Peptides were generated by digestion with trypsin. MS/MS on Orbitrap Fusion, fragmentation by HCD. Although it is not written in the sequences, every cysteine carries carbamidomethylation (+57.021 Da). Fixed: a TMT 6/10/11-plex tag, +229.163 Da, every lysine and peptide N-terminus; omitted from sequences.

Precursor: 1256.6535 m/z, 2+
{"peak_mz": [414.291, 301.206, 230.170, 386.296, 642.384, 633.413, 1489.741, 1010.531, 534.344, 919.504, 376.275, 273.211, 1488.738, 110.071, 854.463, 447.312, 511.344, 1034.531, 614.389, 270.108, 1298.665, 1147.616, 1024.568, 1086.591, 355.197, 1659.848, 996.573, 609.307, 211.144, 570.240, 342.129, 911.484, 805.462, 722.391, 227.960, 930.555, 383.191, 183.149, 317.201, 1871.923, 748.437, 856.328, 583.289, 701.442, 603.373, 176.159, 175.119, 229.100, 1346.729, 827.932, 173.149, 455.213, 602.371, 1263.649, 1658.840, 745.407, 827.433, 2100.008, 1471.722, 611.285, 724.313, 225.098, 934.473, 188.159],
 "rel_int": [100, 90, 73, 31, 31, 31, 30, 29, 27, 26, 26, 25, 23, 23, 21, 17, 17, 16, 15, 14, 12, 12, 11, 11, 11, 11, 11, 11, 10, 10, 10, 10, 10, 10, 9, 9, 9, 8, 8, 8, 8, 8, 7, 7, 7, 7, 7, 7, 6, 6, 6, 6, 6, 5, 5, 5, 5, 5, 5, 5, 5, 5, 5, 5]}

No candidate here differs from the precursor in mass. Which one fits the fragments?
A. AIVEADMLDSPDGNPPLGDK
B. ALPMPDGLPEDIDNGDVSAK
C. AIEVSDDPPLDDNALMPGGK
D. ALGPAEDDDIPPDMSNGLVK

B fits best. Matched b and y ions per candidate: 3 for A, 18 for B, 3 for C and 3 for D.

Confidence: 0.99
Peak annotations:
414.291 → b2
301.206 → b1
230.170 → intact tag
386.296 → a2
642.384 → b4
633.413 → y4
1489.741 → y12 M+1
534.344 → y3
919.504 → y7
376.275 → y1
273.211 → a1
1488.738 → y12
854.463 → b6
447.312 → y2
511.344 → b3
1034.531 → y8
614.389 → a4
270.108 → internal PDG
1147.616 → y9
1024.568 → b8
996.573 → a8
211.144 → internal LP
570.240 → internal PEDID
342.129 → internal PED
911.484 → b7
805.462 → y6
383.191 → internal PDGL
183.149 → internal LP-CO
748.437 → y5
229.100 → internal PM
455.213 → internal LPED
1658.840 → y14
1471.722 → y12-NH3
611.285 → internal PMPDGL